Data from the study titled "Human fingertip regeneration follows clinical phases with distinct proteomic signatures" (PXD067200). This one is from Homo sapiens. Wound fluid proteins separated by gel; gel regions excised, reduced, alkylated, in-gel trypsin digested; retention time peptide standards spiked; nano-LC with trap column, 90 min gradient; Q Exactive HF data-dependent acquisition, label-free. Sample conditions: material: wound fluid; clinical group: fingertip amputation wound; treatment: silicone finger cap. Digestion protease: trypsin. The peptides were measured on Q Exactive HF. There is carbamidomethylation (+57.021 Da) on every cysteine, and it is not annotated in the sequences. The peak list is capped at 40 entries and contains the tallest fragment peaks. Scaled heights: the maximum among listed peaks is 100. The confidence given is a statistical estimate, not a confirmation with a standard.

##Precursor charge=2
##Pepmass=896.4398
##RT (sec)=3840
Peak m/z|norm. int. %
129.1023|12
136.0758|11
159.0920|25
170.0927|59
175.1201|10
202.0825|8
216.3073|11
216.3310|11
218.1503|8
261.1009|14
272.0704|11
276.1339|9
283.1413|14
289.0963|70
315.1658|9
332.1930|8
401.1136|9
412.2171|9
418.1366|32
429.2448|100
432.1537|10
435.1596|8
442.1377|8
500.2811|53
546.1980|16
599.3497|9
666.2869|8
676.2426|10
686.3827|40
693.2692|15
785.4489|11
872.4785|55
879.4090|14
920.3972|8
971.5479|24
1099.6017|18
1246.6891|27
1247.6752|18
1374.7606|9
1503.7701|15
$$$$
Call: (+43.01)-NMEQFQVSVSVAPNAK
ID confidence: low
Next best: none in contention
Observed mass: 1790.865 Da
Assignments:
- 218.1503: y2
- 332.1930: y3
- 429.2448: y4
- 500.2811: y5
- 599.3497: y6
- 686.3827: y7
- 785.4489: y8
- 872.4785: y9
- 971.5479: y10
- 1099.6017: y11
- 1246.6891: y12
- 1374.7606: y13
- 1503.7701: y14
- 289.0963: b2
- 418.1366: b3
- 546.1980: b4
- 693.2692: b5
- 920.3972: b7
- 129.1023: y1-H2O
- 315.1658: y3-NH3
- 412.2171: y4-NH3
- 272.0704: b2-NH3
- 401.1136: b3-NH3
- 676.2426: b5-NH3
- 261.1009: a2
- 276.1339: internal QF
- 283.1413: internal APN